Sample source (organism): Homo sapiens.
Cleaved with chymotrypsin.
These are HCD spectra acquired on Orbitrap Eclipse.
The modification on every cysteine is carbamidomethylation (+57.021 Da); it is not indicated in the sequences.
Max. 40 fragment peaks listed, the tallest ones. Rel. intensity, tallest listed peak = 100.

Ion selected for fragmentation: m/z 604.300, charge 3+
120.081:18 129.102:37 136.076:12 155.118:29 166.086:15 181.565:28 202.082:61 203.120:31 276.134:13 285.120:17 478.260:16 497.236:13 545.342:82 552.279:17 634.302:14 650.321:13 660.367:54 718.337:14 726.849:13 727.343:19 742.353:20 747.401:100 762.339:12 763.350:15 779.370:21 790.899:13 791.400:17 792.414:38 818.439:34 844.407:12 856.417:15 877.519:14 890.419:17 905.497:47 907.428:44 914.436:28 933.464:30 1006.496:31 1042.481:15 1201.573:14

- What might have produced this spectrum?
  VMKHNGPNDASDGTVRL [99%]

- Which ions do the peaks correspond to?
  203.120 is a2 | 478.260 is b4-H2O | 497.236 is b9 2+ | 545.342 is y5 | 660.367 is y6 | 718.337 is y14-NH3 2+ | 726.849 is y14 2+ | 747.401 is y7 | 762.339 is b15 2+ | 790.899 is y15 2+ | 791.400 is y15 2+ 13C | 818.439 is y8 | 856.417 is y16 2+ | 933.464 is y9 | 1201.573 is y12

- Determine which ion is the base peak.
  It is y7 at m/z 747.401: the last 7 residues (SDGTVRL), charge 1+.